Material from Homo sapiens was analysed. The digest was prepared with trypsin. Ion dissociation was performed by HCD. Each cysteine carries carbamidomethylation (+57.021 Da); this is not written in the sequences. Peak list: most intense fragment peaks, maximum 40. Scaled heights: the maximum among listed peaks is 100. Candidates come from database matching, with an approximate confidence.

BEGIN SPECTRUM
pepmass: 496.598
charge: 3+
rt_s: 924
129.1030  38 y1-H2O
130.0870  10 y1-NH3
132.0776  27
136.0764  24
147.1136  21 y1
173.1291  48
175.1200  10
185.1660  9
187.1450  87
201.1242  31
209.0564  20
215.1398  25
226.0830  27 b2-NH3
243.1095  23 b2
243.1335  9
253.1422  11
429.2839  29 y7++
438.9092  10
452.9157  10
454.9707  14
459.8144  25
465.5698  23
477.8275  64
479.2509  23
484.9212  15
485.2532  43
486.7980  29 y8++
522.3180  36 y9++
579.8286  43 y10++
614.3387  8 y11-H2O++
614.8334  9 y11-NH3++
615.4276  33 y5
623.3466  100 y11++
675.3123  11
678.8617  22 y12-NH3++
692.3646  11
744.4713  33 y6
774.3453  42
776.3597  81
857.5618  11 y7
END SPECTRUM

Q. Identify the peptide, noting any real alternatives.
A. NQSDADLEALRKK
Confidence: near certain

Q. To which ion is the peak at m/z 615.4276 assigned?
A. m/z 615.4276 is identified as y5, representing the last 5 residues (ALRKK), charge 1+.